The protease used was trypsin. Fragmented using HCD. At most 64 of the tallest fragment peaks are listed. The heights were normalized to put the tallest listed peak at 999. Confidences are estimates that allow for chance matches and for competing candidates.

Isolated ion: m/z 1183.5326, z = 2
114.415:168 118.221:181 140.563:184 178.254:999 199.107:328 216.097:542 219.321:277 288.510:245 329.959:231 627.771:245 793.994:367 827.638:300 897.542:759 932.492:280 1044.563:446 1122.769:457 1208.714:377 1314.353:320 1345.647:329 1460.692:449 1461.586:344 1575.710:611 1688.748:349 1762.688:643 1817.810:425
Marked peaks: 1044.563 y9; 1345.647 y12 +DAD; 1460.692 y13 +D; 1575.710 y14 +D; 1817.810 y16 +EL; 216.097 b2 +SQ
Call: SQM[Oxidation]SVELDDDADLDDELAQLK (high)
Modified residues: oxidation on M3
Theoretical neutral mass: 2365.0479 Da
Intensity explained: 28%
Measured neutral mass: 2365.051 Da
Order taken from the database: S1-Q2, M3-V5, E6-L7, D10-D12, L13-K21